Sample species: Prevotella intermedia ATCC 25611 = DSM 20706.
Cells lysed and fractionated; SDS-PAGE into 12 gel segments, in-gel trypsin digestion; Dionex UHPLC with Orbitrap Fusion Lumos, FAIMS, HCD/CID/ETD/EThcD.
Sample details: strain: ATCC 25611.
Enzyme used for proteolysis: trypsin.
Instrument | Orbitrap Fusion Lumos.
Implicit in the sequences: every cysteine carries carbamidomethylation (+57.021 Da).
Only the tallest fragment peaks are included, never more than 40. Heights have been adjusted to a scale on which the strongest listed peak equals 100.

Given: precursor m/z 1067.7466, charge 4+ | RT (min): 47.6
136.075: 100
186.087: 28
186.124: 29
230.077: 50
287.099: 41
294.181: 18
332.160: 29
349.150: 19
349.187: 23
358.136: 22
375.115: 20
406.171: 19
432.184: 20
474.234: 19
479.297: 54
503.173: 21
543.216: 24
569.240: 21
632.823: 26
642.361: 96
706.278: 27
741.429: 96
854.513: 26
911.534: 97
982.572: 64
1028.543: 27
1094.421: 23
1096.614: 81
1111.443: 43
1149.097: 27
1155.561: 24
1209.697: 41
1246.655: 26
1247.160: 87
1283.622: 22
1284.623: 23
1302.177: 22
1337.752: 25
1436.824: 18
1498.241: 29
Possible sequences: not identified